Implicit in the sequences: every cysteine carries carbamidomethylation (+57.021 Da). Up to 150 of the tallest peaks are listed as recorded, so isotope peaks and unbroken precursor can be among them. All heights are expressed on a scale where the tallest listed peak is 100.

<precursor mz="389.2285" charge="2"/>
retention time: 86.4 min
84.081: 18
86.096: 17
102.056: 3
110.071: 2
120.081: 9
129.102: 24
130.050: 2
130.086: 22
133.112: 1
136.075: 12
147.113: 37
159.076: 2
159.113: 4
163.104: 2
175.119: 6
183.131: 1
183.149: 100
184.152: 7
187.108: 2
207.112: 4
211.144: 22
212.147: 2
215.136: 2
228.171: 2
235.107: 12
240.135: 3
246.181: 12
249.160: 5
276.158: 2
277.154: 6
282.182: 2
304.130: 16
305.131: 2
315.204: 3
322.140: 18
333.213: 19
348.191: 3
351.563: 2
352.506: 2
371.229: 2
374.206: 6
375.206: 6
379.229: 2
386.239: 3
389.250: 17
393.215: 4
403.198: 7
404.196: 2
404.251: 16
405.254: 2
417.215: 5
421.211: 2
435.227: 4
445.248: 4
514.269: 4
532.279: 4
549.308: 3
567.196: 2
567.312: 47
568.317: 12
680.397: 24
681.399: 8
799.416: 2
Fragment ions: 147.113 (y1 +K) | 246.181 (y2 +V) | 333.213 (y3 +S) | 404.251 (y4 +A) | 567.312 (y5 +Y) | 680.397 (y6 +I) | 211.144 (b2 +PI) | 374.206 (b3 +Y) | 445.248 (b4 +A) | 532.279 (b5 +S) | 129.102 (y1-H2O) | 130.086 (y1-NH3) | 228.171 (y2-H2O) | 315.204 (y3-H2O) | 386.239 (y4-H2O) | 549.308 (y5-H2O) | 514.269 (b5-H2O) | 183.149 (a2) | 159.076 (int. AS) | 159.113 (int. SV-CO) | 187.108 (int. SV) | 207.112 (int. YA-CO) | 235.107 (int. YA) | 249.160 (int. IY-CO) | 277.154 (int. IY) | 304.130 (int. YAS-H2O) | 322.140 (int. YAS) | 348.191 (int. IYA) | 421.211 (int. YASV) | 435.227 (int. IYAS) | 84.081 (imm. K-NH3) | 86.096 (imm. L/I) | 136.075 (imm. Y) | 184.152 (a2 isotope) | 212.147 (b2 isotope) | 305.131 (int. YAS-H2O isotope) | 405.254 (y4 isotope) | 568.317 (y5 isotope) | 681.399 (y6 isotope)
Peptide call: PIYASVK (0.99)
Precursor error: -1.0 ppm
Bond coverage: 6 of 6
Protein: Succinate--CoA ligase [ADP-forming] subunit alpha (sucD, Q1LR70)
Location: 55-61
Organism: Cupriavidus metallidurans
Observed mass: 776.442 Da
Termini: one end was not made by the enzyme

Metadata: The sample was sourced from Cupriavidus metallidurans CH34. Enzyme: trypsin. Instrument used: Orbitrap Exploris 480. Fragmentation used: HCD.